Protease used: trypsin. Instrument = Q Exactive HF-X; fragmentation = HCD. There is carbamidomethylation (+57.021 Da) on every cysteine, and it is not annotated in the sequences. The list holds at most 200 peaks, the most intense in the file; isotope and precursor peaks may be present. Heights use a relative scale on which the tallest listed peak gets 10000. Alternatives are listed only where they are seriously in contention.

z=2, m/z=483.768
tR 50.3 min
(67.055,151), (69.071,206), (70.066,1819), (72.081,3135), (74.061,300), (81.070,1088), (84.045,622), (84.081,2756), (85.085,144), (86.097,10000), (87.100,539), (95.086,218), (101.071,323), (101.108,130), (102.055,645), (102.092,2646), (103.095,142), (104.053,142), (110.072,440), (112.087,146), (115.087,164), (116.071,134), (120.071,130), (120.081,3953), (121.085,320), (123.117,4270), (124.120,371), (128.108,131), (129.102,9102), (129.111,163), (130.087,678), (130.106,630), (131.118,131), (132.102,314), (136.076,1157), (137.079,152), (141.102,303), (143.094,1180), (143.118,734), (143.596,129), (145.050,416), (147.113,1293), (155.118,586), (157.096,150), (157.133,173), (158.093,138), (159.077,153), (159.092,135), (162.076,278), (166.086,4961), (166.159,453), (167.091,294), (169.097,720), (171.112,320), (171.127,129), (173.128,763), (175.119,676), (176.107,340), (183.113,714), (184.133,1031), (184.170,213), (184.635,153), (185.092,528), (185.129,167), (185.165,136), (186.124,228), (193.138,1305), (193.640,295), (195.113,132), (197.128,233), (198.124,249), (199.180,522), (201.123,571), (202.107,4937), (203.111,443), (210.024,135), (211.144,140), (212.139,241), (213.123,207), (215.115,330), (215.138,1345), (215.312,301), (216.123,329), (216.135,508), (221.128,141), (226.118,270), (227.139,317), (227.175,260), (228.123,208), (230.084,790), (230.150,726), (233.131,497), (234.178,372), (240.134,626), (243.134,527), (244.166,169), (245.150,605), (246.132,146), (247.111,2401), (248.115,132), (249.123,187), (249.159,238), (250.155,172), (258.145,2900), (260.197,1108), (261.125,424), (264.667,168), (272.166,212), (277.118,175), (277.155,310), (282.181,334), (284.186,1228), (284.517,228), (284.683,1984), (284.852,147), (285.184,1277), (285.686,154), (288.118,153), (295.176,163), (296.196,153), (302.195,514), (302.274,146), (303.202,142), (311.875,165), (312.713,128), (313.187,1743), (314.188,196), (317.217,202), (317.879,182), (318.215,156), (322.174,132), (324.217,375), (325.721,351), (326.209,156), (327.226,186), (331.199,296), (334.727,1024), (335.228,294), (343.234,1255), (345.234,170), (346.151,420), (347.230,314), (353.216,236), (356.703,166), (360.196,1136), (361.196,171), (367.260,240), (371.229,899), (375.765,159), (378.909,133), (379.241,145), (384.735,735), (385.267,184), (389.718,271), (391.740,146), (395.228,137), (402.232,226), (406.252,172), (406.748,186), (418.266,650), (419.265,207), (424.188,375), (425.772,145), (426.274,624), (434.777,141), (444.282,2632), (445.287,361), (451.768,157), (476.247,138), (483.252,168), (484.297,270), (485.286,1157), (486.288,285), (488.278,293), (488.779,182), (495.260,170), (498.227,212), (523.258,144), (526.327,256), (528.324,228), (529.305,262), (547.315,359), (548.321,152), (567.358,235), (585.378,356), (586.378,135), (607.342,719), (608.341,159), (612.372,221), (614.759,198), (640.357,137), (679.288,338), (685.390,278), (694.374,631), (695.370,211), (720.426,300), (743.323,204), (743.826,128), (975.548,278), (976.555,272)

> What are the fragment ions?
y1 (132.102), y2 (260.197), y3 (347.230), y4 (444.282), y5 (607.342), y6 (720.426), b2 (247.111), b3 (360.196), b4 (523.258), y4-H2O (426.274), b2-CH4SO (183.113), b3-CH4SO (296.196), a4 (495.260), prec-CH4SO²⁺ (451.768), internal PSK-H2O (295.176), internal PSK (313.187), internal M(+15.99)LY (424.188), internal YPSK (476.247), immonium P (70.066), immonium V (72.081), immonium K-NH3 (84.081), immonium L/I (86.097), immonium K (101.108), immonium M (104.053), immonium Y (136.076), immonium K-NH3+i (85.085), immonium L/I+i (87.100), immonium Y+i (137.079), b2+i (248.115), internal PSK+i (314.188), b3+i (361.196), y4+i (445.287), y5+i (608.341)

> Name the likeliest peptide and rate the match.
1. VM(+15.99)LYPSKI (high)

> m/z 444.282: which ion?
m/z 444.282 is due to y4, that is, the last 4 residues (PSKI), charge 1+.